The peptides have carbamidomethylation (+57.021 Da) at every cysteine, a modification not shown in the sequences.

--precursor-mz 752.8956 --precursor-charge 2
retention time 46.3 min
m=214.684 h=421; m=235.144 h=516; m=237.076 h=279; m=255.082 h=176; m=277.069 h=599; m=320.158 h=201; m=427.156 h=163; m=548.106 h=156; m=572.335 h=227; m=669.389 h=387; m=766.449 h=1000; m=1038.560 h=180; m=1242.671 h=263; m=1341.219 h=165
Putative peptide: YVGFGNTPPPQK(lac)K (fair); else YVGFGNTPPPQKK(lac) (speculative)
Source protein: ADP-ribosylation factor GTPase-activating protein 1 (ARFGAP1, Q8N6T3)
Position in protein: 183-195
Species: Homo sapiens
Assigned peaks under the best match: 235.144: a2 | 320.158: b3 | 572.335: y4 | 669.389: y5 | 766.449: y6 | 1038.560: y9 | 1242.671: y11

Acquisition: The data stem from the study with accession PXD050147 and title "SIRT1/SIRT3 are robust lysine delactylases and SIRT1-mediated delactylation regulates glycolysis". Organism of origin: Homo sapiens. Sample conditions: strain: HepG2; material: cells; health: hepatoblastoma; genotype: SIRT1 knockout; extract: lysine lactylation peptide enrichment (pan anti-Kla). Proteins were digested with trypsin. For these measurements the instrument was Q Exactive HF and fragmentation was done by HCD.